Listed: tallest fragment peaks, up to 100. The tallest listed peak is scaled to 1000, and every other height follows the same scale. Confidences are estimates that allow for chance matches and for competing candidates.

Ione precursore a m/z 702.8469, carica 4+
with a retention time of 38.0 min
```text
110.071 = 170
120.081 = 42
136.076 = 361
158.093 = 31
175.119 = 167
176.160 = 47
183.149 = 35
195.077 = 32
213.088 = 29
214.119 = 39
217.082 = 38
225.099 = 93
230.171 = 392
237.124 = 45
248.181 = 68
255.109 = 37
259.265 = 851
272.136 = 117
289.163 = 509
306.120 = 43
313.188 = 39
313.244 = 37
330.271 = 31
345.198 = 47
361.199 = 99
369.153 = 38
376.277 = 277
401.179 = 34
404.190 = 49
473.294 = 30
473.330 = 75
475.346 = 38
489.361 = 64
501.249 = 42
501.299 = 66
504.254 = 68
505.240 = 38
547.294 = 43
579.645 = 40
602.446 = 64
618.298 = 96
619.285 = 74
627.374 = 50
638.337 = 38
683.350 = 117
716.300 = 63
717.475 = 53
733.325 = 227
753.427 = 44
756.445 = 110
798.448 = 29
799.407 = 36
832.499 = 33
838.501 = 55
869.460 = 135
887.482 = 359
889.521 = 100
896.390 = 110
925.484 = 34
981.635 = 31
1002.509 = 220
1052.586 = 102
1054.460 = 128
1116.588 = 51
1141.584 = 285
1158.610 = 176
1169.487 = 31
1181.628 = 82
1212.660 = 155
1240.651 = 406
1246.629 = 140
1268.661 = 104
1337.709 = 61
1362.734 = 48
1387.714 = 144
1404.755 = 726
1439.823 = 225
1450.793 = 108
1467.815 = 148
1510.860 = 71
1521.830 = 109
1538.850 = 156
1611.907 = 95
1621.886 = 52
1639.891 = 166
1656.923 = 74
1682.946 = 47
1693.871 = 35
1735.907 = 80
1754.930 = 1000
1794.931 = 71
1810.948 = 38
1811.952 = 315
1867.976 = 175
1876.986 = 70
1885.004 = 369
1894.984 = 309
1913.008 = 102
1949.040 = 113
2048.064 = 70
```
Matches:
* (tmt)-DRVTADDRVPLATDGTYNNTN(deam)NR: 0.98
Molecular formula: C112[13C]4H187N36[15N]O44
Precursor error: -1.9 ppm
Backbone bonds with an ion: 17 of 22
Protein: Sporulation cortex protein CoxA (coxA, P94446)
Residues: 82-104
Species: Bacillus subtilis
Observed mass: 2807.358 Da
Residues the ladder does not order: V3-D6, V9-L11
Fragment matches: y1 (175.12), y2 (289.16), y3 (404.19), y4 (505.24), y5 (619.29), y6 (733.33), y7 (896.39), y9 (1054.46), y10 (1169.49), b1 (345.20), b2 (501.30), b6 (887.48), b7 (1002.51), b8 (1158.61), b11 (1467.82), b12 (1538.85), b13 (1639.89), b14 (1754.93), b15 (1811.95), b16 (1913.01), b16³⁺ (638.34), y1-NH3 (158.09), y2-NH3 (272.14), y6-NH3 (716.30), b8-NH3 (1141.58), b9-NH3 (1240.65), b10-NH3 (1337.71), b11-NH3 (1450.79), b12-NH3 (1521.83), b13-H2O (1621.89), b15-NH3 (1794.93), b16-H2O (1894.98), a11 (1439.82), a12 (1510.86), a13 (1611.91), a16 (1885.00), int(TD) (217.08), Imm-Y (136.08), whole tag (230.17)

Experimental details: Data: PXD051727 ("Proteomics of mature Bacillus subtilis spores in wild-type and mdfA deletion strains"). Derived from Bacillus subtilis PY79. Sample details: strain: PY79; material: mature spores; extract: high pH reversed-phase peptide fraction; fraction: 1. Protease for the digest: trypsin. Spectrometer: Orbitrap Fusion.